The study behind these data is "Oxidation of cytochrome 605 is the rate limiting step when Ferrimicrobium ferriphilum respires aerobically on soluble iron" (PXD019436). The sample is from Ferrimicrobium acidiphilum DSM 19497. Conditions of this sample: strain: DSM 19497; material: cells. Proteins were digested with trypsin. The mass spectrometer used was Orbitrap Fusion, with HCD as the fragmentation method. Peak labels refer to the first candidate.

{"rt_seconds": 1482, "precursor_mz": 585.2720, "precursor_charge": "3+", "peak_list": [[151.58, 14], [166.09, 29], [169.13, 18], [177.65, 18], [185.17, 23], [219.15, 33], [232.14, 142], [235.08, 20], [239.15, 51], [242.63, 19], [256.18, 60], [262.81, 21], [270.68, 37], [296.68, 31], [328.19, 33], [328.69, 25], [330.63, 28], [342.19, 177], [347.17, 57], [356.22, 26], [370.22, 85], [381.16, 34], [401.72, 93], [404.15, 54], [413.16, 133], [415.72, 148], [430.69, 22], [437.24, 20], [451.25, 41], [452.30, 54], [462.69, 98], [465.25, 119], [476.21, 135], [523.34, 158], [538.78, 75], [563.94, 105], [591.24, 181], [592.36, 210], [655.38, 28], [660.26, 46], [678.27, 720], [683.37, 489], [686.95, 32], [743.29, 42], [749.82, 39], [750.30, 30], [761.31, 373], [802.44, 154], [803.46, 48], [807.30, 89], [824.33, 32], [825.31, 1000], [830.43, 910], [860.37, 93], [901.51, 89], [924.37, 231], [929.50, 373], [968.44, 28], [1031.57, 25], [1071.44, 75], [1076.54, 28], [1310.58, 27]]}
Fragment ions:
| m/z | ion |
|---|---|
| 825.31 | y7 |
| 830.43 | b7 |
| 678.27 | y6 |
| 683.37 | b6 |
| 761.31 | y7-CH4SO |
| 929.50 | b8 |
| 924.37 | y8 |
| 591.24 | y5 |
| 342.19 | b6^2 |
| 523.34 | b5 |
| 802.44 | a7 |
| 415.72 | b7^2 |
| 232.14 | y2 |
| 476.21 | y4 |
| 413.16 | y7^2 |
| 465.25 | b8^2 |
| 563.94 | p-CH4SO^3 |
| 462.69 | y8^2 |
| 860.37 | y8-CH4SO |
| 807.30 | y7-H2O |
| 901.51 | a8 |
| 538.78 | b9^2 |
| 1071.44 | y9 |
| 256.18 | b2 |
| 347.17 | y3 |
| 452.30 | b4 |
| 404.15 | y7-H2O^2 |
| 239.15 | b2-NH3 |
| 660.26 | y6-H2O |
| 749.82 | y13^2 |
| 381.16 | y7-CH4SO^2 |
| 1076.54 | b9 |
| 330.63 | y6-H2O^2 |
| 430.69 | y8-CH4SO^2 |
| 235.08 | internal-M[Oxidation]S |
ID: VRPVAC[Carbamidomethyl]FVM[Oxidation]SDEN[Deamidated]GR
ID confidence: high, 99%
Next best: n/a
Elemental formula: C72H116N22O25S2
Precursor mass error: +1.0 ppm
Matched intensity: 86%
Taxon: Ferrimicrobium acidiphilum
Precursor neutral mass: 1752.794 Da
Order not fixed by the main ion series: V1-R2, P3-V4, G14-R15